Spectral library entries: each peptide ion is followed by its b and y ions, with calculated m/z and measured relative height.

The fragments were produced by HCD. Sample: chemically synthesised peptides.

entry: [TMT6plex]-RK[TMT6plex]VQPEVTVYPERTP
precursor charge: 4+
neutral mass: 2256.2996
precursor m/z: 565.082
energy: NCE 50
116.071/16 [y1]
217.118/8 [y2]
248.515/3 [b2^3]
251.635/1 [y4^2]
281.537/2 [b3^3]
300.161/16 [y5^2]
324.224/12 [b4^3]
356.574/11 [b5^3]
372.268/7 [b2^2]
373.219/32 [y3]
386.271/10 [b1]
399.589/44 [b6^3]
421.802/19 [b3^2]
432.612/2 [b7^3]
466.294/2 [b8^3]
485.832/35 [b4^2]
502.262/47 [y4]
534.358/12 [b5^2]
598.879/100 [b6^2]
648.414/13 [b7^2]
698.937/5 [b8^2]
762.378/14 [y6]
842.598/2 [b3]
861.446/5 [y7]
970.656/2 [b4]
1196.752/5 [b6]

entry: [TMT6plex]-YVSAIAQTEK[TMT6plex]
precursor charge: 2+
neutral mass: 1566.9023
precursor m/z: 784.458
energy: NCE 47
376.276/46 [y1]
393.234/100 [b1]
492.302/43 [b2]
505.318/12 [y2]
579.334/67 [b3]
606.366/13 [y3]
650.371/53 [b4]
734.425/5 [y4]
763.455/22 [b5]
805.462/9 [y5]
834.492/8 [b6]
918.546/2 [y6]
962.551/3 [b7]
1076.615/2 [y8]

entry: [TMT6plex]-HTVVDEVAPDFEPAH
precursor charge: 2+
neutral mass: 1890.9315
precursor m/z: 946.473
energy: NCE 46
156.077/100 [y1]
227.114/24 [y2]
324.167/15 [y3]
367.229/30 [b1]
468.277/27 [b2]
567.345/20 [b3]
666.414/9 [b4]
781.441/31 [b5]
910.483/16 [b6]
1009.552/3 [b7]
1080.589/2 [b8]

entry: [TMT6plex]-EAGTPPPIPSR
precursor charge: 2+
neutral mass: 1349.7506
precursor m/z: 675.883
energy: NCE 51
175.119/46 [y1]
262.151/4 [y2]
359.213/69 [b1]
430.250/24 [b2]
472.288/3 [y4]
487.271/46 [b3]
569.341/12 [y5]
588.319/100 [b4]
666.393/12 [y6]
685.372/3 [b5]
763.446/13 [y7]
864.494/1 [y8]
921.515/1 [y9]
992.561/3 [b8]